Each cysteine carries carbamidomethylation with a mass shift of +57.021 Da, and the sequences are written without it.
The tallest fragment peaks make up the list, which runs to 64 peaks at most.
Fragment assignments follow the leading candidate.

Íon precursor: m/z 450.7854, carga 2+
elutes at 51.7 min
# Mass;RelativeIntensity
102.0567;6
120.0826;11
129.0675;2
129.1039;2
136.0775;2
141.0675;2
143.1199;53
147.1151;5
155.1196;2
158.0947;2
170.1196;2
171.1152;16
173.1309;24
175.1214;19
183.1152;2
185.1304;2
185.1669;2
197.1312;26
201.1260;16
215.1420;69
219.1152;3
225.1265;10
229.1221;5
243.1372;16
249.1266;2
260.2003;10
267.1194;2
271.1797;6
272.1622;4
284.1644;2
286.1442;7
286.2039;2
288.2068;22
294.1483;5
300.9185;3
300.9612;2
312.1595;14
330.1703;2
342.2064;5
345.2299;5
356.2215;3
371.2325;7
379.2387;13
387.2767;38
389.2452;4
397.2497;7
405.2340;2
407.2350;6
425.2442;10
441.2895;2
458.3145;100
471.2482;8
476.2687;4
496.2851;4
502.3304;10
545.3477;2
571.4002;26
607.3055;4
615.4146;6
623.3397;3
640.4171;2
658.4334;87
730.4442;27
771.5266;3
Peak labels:
- a1, 102.0567
- internal-AV-CO, 143.1199
- y1-NH3, 158.0947
- internal-AV, 171.1152
- internal-LS-CO, 173.1309
- y1, 175.1214
- internal-LS-H2O, 183.1152
- internal-LA, 185.1304
- internal-LS, 201.1260
- a2, 215.1420
- b2-H2O, 225.1265
- b2, 243.1372
- y2-NH3, 271.1797
- internal-SLA, 272.1622
- y5++, 286.2039
- y2, 288.2068
- b3-H2O, 312.1595
- b3, 330.1703
- internal-SLAV, 371.2325
- y3, 387.2767
- b4-H2O, 425.2442
- y4-NH3, 441.2895
- y4, 458.3145
- b5-H2O, 496.2851
- y5, 571.4002
- y6-H2O, 640.4171
- y6, 658.4334
- y7, 771.5266
Best hit: ELSLAVLR
Certainty: almost certain
Formula: C40H73N11O12 | Calculated mass: 899.5440 Da | Explained intensity: 73% | Bond coverage: 7 of 7 | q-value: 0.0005 | Precursor neutral mass: 899.556 Da | Stretches of unproven order: none

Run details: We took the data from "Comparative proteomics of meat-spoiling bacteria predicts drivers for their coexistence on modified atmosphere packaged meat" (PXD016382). The sample: material: bacterial cells; medium: meat simulation medium; time: exponential growth phase. Peptides were produced with trypsin as the protease. Recorded with HCD fragmentation (instrument: Q Exactive HF-X).